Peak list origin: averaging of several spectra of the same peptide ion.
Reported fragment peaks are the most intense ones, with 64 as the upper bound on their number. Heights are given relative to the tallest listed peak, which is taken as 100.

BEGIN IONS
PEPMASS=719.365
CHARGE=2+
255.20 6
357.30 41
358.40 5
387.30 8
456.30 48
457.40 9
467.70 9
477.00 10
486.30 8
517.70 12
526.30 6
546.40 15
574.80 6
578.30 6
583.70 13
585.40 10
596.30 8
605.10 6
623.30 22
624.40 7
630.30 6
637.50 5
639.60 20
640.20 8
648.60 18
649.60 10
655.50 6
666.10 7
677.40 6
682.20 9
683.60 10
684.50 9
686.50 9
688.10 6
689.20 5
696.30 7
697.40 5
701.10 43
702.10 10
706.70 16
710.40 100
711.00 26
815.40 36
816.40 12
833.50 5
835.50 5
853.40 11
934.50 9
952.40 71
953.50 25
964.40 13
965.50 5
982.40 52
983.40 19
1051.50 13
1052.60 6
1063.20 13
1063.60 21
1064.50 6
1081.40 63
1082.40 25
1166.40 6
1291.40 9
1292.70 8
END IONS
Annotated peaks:
y3	357.30
y3 M+1	358.40
b4	387.30
y4	456.30
y4 M+1	457.40
y8-H2O++	467.70
y8++	477.00
b5	486.30
y9++	526.30
y10-H2O++	574.80
y10++	583.70
y5	585.40
b6	623.30
b6 M+1	624.40
y11++	648.60
precursor-H2O++	710.40
y7	815.40
y7 M+1	816.40
b8	853.40
y8-H2O	934.50
y8	952.40
y8 M+1	953.50
b9-H2O	964.40
b9-H2O M+1	965.50
b9	982.40
b9 M+1	983.40
y9	1051.50
y9 M+1	1052.60
b10	1081.40
b10 M+1	1082.40
Best hit: AAEDVHTEEVPIK
Posterior probability: 0.99
PTMs: none | Molecular formula: C62H100N16O23 | Intensity explained: 66% | Bond coverage: 8 of 12 | Protein: Eukaryotic translation initiation factor 2 subunit alpha (tif211, P56286) | Protein positions: 208-220 | Protein's organism: Schizosaccharomyces pombe

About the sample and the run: Source organism: Schizosaccharomyces pombe. These are CID spectra. Expect fragment mass errors of up to 0.5 m/z.